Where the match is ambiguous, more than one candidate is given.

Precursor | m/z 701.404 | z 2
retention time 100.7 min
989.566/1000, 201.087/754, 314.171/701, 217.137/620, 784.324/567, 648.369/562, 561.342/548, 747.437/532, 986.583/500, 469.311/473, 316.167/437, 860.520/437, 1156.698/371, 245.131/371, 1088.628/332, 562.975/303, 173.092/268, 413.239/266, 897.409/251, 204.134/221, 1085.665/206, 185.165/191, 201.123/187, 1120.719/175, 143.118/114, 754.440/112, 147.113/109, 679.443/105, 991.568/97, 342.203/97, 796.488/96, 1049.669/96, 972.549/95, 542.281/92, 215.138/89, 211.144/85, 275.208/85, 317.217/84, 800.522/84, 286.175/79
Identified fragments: y1 (147.113) | y2 (204.134) | y3 (317.217) | y5 (561.342) | y6 (648.369) | y7 (747.437) | y8 (860.520) | y9 (989.566) | y10 (1088.628) | b2 (201.087) | b3 (314.171) | b4 (413.239) | b5 (542.281) | b7 (754.440) | y9-NH3 (972.549) | a2 (173.092) | a3 (286.175) | ELV internal (342.203)
Putative IDs:
1) AELVQ[Deamidated]LVSPFLGK (confident, 99%)
PTMs: deamidation on Q5; Monoisotopic mass: 1400.7915 Da; Explained intensity: 53%; Bonds covered: 10 of 12; Protein match: Paired amphipathic helix protein Sin3a (SIN3A, Q96ST3); Organism: Homo sapiens; Observed mass: 1400.793 Da

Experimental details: The sample material stems from Homo sapiens. The enzyme used for digestion was trypsin. Ions fragmented via HCD.